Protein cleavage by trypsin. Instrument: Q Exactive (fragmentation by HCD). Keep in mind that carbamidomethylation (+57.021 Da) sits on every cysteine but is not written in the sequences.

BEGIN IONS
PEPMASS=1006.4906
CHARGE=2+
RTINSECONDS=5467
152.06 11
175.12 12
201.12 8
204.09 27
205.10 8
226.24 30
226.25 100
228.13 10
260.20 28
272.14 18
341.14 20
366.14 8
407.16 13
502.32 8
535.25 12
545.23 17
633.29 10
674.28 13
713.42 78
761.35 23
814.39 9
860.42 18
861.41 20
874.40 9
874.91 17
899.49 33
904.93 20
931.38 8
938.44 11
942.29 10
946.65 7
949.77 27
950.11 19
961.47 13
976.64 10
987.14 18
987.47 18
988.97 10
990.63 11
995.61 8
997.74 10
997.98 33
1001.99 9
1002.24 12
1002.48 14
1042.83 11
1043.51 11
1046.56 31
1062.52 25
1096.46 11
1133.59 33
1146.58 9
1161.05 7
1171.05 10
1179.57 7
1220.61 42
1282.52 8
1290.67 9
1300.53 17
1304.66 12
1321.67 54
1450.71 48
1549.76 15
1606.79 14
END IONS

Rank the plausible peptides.
1. FGSNGVETSSFGEPNEILK 90%

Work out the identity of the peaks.
260.20 = y2; 502.32 = y4; 713.42 = y6; 899.49 = y8; 1046.56 = y9; 1133.59 = y10; 1220.61 = y11; 1321.67 = y12; 1450.71 = y13; 1549.76 = y14; 1606.79 = y15; 205.10 = b2; 1304.66 = y12-NH3; 545.23 = b6-NH3; 674.28 = b7-NH3; 1096.46 = b11-NH3; 1282.52 = b13-NH3; 997.98 = p-NH3^2; 341.14 = int(EPN)